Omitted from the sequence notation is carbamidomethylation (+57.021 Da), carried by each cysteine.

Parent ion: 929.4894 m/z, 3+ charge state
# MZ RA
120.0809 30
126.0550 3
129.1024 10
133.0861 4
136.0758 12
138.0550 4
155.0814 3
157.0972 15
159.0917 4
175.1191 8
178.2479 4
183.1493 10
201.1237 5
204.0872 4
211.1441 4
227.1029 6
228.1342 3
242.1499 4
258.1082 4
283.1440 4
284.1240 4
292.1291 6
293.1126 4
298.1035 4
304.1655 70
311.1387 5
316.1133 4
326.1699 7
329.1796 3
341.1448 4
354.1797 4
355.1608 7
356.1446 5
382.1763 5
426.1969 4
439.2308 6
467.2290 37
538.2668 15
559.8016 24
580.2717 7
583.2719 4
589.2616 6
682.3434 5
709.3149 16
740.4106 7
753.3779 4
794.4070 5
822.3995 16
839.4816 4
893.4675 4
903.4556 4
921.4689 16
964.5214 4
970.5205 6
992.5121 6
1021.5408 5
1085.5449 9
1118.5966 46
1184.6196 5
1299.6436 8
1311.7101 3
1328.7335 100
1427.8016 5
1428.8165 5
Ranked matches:
* [Carbamyl]-LFYAPAAGGPEELVPIPGNTNYAILR [0.40]
Precursor neutral mass: 2785.446 Da
Peaks accounted for: 175.1191 (y1), 964.5214 (y8), 1021.5408 (y9), 1118.5966 (y10), 559.8016 (y10^2), 1328.7335 (y12), 1427.8016 (y13), 157.0972 (b1), 304.1655 (b2), 467.2290 (b3), 538.2668 (b4), 1311.7101 (y12-NH3), 129.1024 (a1), 439.2308 (a3), 155.0814 (int GP), 183.1493 (int PI-CO), 211.1441 (int PI), 227.1029 (int PE), 283.1440 (int FY-CO), 284.1240 (int GPE), 311.1387 (int FY), 341.1448 (int GGPE), 354.1797 (int PAAGG), 356.1446 (int PEE), 382.1763 (int FYA), 120.0809 (immonium F), 136.0758 (immonium Y), 1428.8165 (y13 13C)

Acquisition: Material from Homo sapiens was analysed. Sample conditions: material: intervertebral disc; extract: 4M guanidine hydrochloride extract, tryptic peptides; fraction: high pH reversed-phase fraction 2. The digesting enzyme was trypsin. Fragmentation: HCD; instrument: Orbitrap Fusion Lumos.